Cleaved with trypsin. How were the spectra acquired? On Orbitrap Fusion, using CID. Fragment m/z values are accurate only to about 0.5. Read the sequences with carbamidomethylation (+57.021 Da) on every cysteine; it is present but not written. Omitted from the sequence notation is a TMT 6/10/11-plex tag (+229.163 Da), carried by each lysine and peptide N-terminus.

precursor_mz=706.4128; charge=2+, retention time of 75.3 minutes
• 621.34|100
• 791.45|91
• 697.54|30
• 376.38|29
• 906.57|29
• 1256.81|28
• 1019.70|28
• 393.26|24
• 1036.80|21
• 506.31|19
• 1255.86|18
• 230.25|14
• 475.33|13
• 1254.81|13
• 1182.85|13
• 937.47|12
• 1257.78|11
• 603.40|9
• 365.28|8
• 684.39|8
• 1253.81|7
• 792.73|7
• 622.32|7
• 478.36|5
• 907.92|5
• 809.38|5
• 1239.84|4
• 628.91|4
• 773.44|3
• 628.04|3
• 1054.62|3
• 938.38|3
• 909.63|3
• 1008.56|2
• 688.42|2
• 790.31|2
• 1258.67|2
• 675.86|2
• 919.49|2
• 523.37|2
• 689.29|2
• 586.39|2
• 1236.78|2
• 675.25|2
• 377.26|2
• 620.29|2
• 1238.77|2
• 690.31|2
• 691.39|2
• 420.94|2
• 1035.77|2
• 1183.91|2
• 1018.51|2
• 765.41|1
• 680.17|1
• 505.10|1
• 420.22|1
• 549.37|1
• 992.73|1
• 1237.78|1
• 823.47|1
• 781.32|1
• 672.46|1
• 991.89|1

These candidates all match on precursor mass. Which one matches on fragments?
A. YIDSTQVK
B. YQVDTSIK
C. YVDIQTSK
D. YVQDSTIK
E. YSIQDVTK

The peptide is YIDSTQVK (A). Counting the matched b and y ions gives 12 for A, 6 for B, 4 for C, 6 for D and 5 for E.

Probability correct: 99%
Interpreted peaks:
y1 +K 376.38
y2 +V 475.33
y3 +Q 603.40
y5 +ST 791.45
y6 +D 906.57
y7 +I 1019.70
b1 +Y 393.26
b2 +I 506.31
b3 +D 621.34
b5 +ST 809.38
b6 +Q 937.47
y5-H2O 773.44
b6-H2O 919.49
a1 365.28
a2 478.36
a7 1008.56
parent-H2O²⁺ 697.54
y1 M+1 377.26
b3 M+1 622.32
b6 M+1 938.38